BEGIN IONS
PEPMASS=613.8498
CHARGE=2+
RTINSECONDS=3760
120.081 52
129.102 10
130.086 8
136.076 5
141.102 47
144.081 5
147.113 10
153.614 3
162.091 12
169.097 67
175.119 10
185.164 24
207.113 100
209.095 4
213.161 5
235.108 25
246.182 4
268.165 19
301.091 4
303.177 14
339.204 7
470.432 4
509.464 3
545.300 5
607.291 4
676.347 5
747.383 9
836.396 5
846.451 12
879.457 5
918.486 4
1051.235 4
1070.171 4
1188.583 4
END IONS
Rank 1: VLPAVAMLEQR (0.99)
Modifications: none
Molecular formula: C54H95N15O15S
Error: -0.2 ppm
Share of listed intensity explained: 17%
From protein: Phosphoglycerate kinase (pgk, A0AAP4N921)
Location: 374-384
Observed mass: 1225.685 Da
Residues whose order the peaks leave open: V1-L2, P3-A4, L8-E9
Matched peaks:
175.119 y1 +R
303.177 y2 +Q
545.300 y4 +LE
676.347 y5 +M
747.383 y6 +A
846.451 y7 +V
213.161 b2 +VL
185.164 a2

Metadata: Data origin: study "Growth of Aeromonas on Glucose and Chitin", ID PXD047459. Species listed for the study: Aeromonas bestiarum and Aeromonas rivuli. Experimental condition: strain: DSM 13956; material: culture supernatant (secretome); medium: M9 minimal medium with amorphous chitin 0.5 g/L. The digestion used trypsin. The instrument in this experiment was Q Exactive HF; ions were fragmented by HCD.